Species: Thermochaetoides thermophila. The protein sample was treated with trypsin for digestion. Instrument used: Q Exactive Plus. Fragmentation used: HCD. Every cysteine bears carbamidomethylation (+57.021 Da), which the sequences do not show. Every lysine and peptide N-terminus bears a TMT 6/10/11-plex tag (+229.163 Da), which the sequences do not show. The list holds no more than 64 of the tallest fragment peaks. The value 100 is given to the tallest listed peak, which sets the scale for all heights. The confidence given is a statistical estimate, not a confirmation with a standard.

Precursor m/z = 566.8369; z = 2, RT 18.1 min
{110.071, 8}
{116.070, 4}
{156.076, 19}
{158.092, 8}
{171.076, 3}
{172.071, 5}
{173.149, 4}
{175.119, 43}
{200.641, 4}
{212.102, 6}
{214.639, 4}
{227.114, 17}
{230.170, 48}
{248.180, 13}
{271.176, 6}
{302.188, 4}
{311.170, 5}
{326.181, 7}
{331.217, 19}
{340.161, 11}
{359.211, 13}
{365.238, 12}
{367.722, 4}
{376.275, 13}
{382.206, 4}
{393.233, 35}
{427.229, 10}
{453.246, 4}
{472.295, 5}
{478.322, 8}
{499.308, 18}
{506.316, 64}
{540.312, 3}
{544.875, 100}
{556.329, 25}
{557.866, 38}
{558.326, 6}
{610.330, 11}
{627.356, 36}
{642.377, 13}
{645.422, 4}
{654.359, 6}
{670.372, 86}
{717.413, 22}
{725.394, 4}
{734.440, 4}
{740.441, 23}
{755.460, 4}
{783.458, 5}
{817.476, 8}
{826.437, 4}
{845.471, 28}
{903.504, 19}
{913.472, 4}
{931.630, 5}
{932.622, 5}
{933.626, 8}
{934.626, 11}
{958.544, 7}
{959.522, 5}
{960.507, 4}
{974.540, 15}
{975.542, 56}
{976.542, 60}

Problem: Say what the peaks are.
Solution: y1 (175.119), y5 (627.356), y6 (740.441), b1 (393.233), b2 (506.316), b4 (717.413), b5 (845.471), y1-17 (158.092), y2-17 (271.176), y5-17 (610.330), a1 (365.238), a2 (478.322), a5 (817.476), prec-17^2 (558.326), int. PNQ (340.161), int. LPNQ (453.246), tag ion (230.170)

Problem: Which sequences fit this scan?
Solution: YLPNQLR, probability 99%

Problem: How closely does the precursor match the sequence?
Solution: Theoretical m/z 566.8374; mass error -1.0 ppm.

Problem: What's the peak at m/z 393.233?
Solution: The annotation at m/z 393.233 is b1, which stands for the first residue (Y), charge 1+.

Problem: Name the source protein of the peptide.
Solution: homogentisate 1,2-dioxygenase (CTHT_0044520, G0S946, Chaetomium thermophilum), residues 104 to 110.